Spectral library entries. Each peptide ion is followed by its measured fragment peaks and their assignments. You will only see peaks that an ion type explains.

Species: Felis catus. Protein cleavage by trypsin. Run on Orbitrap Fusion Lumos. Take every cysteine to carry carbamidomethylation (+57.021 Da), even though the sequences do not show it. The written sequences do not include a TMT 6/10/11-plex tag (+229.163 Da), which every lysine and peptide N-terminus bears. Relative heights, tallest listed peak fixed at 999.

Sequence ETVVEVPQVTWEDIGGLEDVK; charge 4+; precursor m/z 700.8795
[
102.054=77 <immonium E>
159.091=90 <immonium W>
226.118=291 <internal PQ>
228.133=61 <internal QV>
230.169=121 <intact tag>
245.076=52 <internal ED>
288.133=57 <internal TW>
325.186=134 <internal VPQ>
359.212=48 <b1>
376.274=644 <y1>
426.233=68 <internal PQVT>
431.155=49 <internal WED>
460.258=72 <b2>
475.342=368 <y2>
559.326=253 <b3>
590.369=441 <y3>
658.395=339 <b4>
719.411=350 <y4>
759.442=72 <a5>
787.436=999 <b5>
858.509=64 <a6>
886.504=799 <b6>
889.514=65 <y6>
946.536=169 <y7>
1111.613=65 <b8>
1174.647=52 <y9>
]
Posterior probability: 0.99